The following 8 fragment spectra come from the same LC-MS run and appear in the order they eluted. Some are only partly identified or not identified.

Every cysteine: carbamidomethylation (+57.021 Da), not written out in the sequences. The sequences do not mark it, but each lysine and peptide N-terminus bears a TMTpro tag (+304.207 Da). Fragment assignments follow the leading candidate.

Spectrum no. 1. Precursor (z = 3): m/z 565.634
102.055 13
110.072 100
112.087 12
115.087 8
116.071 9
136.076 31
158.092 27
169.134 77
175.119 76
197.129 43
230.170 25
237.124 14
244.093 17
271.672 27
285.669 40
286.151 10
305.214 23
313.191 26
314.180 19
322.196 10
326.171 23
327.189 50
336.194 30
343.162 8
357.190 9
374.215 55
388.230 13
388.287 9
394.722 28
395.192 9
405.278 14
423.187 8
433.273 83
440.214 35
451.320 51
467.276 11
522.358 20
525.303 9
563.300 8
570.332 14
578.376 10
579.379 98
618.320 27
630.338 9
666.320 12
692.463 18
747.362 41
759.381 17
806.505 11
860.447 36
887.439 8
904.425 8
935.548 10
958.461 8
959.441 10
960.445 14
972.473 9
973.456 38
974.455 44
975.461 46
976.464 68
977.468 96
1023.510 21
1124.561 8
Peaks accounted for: {"175.119": "y1 +R", "388.230": "y3 +NV", "618.320": "y5 +TE", "747.362": "y6 +E", "860.447": "y7 +I", "1023.510": "y8 +Y", "1124.561": "y9 +T", "433.273": "b1 +Q", "570.332": "b2 +H", "285.669": "b2++", "336.194": "b3++ +T", "158.092": "y1-NH3", "327.189": "b3-H2O++", "405.278": "a1", "343.162": "int. ENV", "102.055": "imm(E)", "110.072": "imm(H)", "112.087": "imm(R-NH3)", "136.076": "imm(Y)", "305.214": "tag ion"}
Match: QHTYIETENVR selected as M+1
Estimated confidence: very strong
Alternatives: none close

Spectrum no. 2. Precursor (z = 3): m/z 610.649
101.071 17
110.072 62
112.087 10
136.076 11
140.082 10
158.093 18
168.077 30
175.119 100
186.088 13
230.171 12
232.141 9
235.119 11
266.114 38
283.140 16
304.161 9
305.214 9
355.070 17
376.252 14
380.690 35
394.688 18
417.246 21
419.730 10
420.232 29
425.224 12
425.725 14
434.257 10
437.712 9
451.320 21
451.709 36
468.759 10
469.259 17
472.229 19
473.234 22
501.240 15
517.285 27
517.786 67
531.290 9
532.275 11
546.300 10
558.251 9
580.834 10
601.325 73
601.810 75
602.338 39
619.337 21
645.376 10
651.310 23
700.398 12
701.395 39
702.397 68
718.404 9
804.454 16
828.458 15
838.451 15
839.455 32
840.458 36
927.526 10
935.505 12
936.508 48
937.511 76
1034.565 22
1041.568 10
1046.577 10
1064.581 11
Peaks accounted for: {"175.119": "y1 +R", "304.161": "y2 +E", "601.325": "y5 +PIS", "700.398": "y6 +V", "828.458": "y7 +Q", "927.526": "y8 +V", "1041.568": "y9 +N", "434.257": "b1 +E", "651.310": "b3 +CG", "394.688": "b4++ +H", "451.709": "b5++ +N", "501.240": "b6++ +V", "158.093": "y1-NH3", "101.071": "imm(Q)", "110.072": "imm(H)", "112.087": "imm(R-NH3)", "305.214": "tag ion"}
Match: ECGHNVQVPISER selected as M+1
Estimated confidence: very strong
Alternatives: none close

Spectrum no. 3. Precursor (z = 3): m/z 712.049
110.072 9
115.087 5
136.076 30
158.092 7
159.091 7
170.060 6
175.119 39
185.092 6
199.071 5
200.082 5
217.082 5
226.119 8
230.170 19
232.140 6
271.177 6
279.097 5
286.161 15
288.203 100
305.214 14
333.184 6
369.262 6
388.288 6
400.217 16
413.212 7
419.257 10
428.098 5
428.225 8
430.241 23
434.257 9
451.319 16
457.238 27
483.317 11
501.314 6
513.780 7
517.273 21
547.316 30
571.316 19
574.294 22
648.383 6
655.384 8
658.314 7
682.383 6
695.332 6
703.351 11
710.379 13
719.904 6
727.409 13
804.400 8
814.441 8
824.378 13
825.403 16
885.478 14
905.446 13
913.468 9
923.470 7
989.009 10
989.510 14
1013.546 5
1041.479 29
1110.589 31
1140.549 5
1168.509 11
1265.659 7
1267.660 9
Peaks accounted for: {"175.119": "y1 +R", "288.203": "y2 +I", "695.332": "y5 +YED", "824.378": "y6 +E", "1168.509": "y9 +TQD", "369.262": "b1++ +K", "483.317": "b3++ +ID", "655.384": "b6++ +TQD", "719.904": "b7++ +E", "923.470": "b10++ +YED", "158.092": "y1-NH3", "271.177": "y2-NH3", "136.076": "imm(Y)", "305.214": "tag ion"}
Match: KIDTQDEYEDIR selected as M+1
Estimated confidence: very strong
Alternatives: none close

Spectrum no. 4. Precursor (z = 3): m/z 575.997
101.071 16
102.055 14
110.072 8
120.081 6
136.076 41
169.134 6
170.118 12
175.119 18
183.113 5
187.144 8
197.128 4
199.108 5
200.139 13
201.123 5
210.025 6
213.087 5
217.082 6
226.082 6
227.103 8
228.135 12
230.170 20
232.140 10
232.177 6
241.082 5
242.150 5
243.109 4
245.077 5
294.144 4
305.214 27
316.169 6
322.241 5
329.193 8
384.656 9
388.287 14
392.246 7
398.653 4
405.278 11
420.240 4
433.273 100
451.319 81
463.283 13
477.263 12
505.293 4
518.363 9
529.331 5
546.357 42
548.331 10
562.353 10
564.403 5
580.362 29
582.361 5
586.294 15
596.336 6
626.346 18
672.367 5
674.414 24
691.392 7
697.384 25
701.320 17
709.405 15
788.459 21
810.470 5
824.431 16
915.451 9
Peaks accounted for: {"451.319": "y1 +K", "580.362": "y2 +E", "709.405": "y3 +E", "824.431": "y4 +D", "433.273": "b1 +Q", "546.357": "b2 +I", "674.414": "b3 +Q", "788.459": "b4 +N", "562.353": "y2-H2O", "691.392": "y3-H2O", "529.331": "b2-NH3", "405.278": "a1", "518.363": "a2", "200.139": "int. NL-CO", "217.082": "int. DE-CO", "228.135": "int. NL", "242.150": "int. IQ", "243.109": "int. QN", "245.077": "int. DE", "101.071": "imm(Q)", "102.055": "imm(E)", "305.214": "tag ion"}
Match: QIQNLDEEK selected as M+1
Estimated confidence: very strong
Alternatives: none close

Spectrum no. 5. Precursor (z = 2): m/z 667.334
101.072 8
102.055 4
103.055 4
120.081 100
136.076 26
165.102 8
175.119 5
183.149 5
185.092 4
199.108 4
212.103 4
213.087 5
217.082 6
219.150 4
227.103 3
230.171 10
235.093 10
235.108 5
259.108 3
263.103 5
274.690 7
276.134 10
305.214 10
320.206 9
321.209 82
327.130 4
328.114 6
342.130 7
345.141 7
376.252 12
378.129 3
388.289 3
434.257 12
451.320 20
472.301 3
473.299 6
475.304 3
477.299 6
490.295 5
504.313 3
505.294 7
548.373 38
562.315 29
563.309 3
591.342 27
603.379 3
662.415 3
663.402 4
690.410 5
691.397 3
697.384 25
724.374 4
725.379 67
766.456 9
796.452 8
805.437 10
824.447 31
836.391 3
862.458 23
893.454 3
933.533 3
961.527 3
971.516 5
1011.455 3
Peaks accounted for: {"235.093": "y2 +TD", "434.257": "b1 +E", "505.294": "b2 +A", "562.315": "b3 +G", "725.379": "b4 +Y", "824.447": "b5 +V", "971.516": "b6 +F", "217.082": "y2-H2O", "345.141": "y3-H2O", "477.299": "a2", "697.384": "a4", "796.452": "a5", "276.134": "int. FQ", "101.072": "imm(Q)", "102.055": "imm(E)", "120.081": "imm(F)", "136.076": "imm(Y)", "305.214": "tag ion"}
Match: EAGYVFQTD
Estimated confidence: very strong
Alternatives: none close

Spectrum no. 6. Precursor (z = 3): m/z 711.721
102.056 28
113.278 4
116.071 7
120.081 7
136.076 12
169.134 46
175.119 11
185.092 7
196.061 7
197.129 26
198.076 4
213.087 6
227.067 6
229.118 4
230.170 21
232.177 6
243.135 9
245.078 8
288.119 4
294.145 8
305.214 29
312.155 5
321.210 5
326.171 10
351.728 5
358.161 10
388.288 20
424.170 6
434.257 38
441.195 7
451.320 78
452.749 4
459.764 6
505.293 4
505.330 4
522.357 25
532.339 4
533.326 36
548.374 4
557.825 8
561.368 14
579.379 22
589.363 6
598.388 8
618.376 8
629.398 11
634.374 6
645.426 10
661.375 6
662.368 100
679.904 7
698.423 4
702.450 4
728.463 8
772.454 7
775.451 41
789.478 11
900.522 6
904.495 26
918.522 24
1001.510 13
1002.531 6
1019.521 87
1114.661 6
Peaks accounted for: {"451.320": "y1 +K", "522.357": "y2 +A", "579.379": "y3 +G", "789.478": "y5 +N[-17.0265]I", "918.522": "y6 +E", "459.764": "y6++", "557.825": "y8++ +PV", "434.257": "b1 +E", "533.326": "b2 +V", "662.368": "b3 +E", "775.451": "b4 +L", "904.495": "b5 +E", "1019.521": "b6 +D", "561.368": "y3-H2O", "772.454": "y5-NH3", "1001.510": "b6-H2O", "505.330": "a2", "634.374": "a3", "169.134": "int. PV-CO", "185.092": "int. DP-CO", "197.129": "int. PV", "213.087": "int. DP", "227.067": "int. EN[-17.0265]", "229.118": "int. VE", "243.135": "int. EL", "245.078": "int. ED", "312.155": "int. DPV", "326.171": "int. PVE", "358.161": "int. LED", "441.195": "int. EDPV", "102.056": "imm(E)", "305.214": "tag ion"}
Match: EVELEDPVEN[-17.0265]IGAK
Estimated confidence: moderate
Alternatives: none close

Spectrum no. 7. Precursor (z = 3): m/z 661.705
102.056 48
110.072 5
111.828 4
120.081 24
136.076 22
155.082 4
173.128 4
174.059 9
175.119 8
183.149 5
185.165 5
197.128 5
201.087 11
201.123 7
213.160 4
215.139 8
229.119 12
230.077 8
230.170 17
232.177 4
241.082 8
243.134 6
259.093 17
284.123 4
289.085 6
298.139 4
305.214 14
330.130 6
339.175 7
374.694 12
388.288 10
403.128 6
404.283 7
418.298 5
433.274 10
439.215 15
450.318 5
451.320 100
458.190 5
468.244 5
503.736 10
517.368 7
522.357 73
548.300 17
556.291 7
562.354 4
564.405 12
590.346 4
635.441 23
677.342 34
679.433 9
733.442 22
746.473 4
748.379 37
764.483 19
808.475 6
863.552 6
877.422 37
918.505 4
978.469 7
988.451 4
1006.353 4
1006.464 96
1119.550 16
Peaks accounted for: {"451.320": "y1 +K", "522.357": "y2 +A", "635.441": "y3 +L", "764.483": "y4 +E", "863.552": "y5 +V", "433.274": "b1 +Q", "548.300": "b2 +D", "677.342": "b3 +E", "748.379": "b4 +A", "877.422": "b5 +E", "1006.464": "b6 +E", "1119.550": "b7 +I", "746.473": "y4-H2O", "988.451": "b6-H2O", "978.469": "a6", "185.165": "int. IV-CO", "201.087": "int. EA", "201.123": "int. VE-CO", "213.160": "int. IV", "215.139": "int. EI-CO", "229.119": "int. VE", "241.082": "int. EE-H2O", "243.134": "int. EI", "259.093": "int. EE", "330.130": "int. EAE", "102.056": "imm(E)", "305.214": "tag ion"}
Match: QDEAEEIVELAK selected as M+1
Estimated confidence: very strong
Alternatives: none close

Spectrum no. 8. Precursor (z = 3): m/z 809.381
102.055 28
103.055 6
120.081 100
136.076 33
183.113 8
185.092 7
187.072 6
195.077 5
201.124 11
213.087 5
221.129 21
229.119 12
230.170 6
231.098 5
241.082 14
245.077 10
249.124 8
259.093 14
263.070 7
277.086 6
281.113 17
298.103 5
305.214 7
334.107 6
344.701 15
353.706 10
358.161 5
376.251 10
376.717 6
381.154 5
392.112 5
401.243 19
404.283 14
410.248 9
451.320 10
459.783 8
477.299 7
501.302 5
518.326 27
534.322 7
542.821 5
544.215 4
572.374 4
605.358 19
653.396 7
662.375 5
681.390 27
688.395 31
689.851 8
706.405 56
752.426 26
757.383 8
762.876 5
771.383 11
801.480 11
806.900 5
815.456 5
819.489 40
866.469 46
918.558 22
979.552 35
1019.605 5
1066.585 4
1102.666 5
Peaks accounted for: {"281.113": "y2 +FD", "376.251": "b1 +A", "477.299": "b2 +T", "534.322": "b3 +G", "605.358": "b4 +A", "706.405": "b5 +T", "819.489": "b6 +L", "918.558": "b7 +V", "1019.605": "b8 +T", "688.395": "b5-H2O", "801.480": "b6-H2O", "334.107": "int. ADM[+15.9949]", "392.112": "int. DM[+15.9949]E", "102.055": "imm(E)", "120.081": "imm(F)", "305.214": "tag ion"}
Match: ATGATLVTTFADM[+15.9949]EGEETFD
Estimated confidence: strong
Alternatives: none close

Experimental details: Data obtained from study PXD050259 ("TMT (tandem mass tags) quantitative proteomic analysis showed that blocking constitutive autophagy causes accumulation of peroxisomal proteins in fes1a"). Origin (species): Arabidopsis thaliana. Sample conditions: material: seedlings; medium: MS solid medium. The digestion used trypsin. Acquisition: HCD on Q Exactive HF.